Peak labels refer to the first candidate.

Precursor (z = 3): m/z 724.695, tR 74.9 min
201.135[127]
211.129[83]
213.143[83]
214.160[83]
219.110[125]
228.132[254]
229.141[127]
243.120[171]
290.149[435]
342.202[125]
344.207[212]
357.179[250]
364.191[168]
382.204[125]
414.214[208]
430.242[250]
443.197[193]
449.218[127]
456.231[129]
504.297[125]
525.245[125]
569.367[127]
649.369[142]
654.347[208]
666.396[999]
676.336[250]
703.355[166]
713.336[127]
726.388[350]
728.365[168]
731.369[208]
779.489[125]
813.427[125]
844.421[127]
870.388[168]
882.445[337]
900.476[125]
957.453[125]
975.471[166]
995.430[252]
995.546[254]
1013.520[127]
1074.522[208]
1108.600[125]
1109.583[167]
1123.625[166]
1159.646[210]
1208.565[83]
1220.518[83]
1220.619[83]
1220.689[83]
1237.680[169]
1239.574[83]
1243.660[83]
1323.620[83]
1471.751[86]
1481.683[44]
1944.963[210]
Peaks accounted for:
  290.149 y2 +DR
  882.445 y7
  995.546 y8 +L
  1108.600 y9 +L
  1471.751 y12 +SFE
  1944.963 y16
  228.132 b2 +NI
  357.179 b3 +E
  728.365 y6-17
  364.191 y6-18^2
  1220.619 y10-17
  342.202 internal IEV
Possible identities:
* NIEVMNSFELLHQLVDDR, probability 0.90
Modifications: none; Calculated mass: 2171.0681 Da; Explained intensity: 25%; Bonds covered: 7 of 17; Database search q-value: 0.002; Precursor neutral mass: 2171.063 Da; Residues the ladder does not order: N1-I2, V4-N6, S7-E9, H12-D16, D17-R18

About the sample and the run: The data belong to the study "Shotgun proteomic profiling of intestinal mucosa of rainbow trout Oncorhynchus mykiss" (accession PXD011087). Sample origin: Oncorhynchus mykiss. Sample conditions: material: posterior intestinal mucosa; treatment: mock exposure (sterile tryptic soya broth); time: 3 days post exposure; extract: FASP tryptic digest. Digested with trypsin. The mass spectrometer used for acquisition was TripleTOF 5600.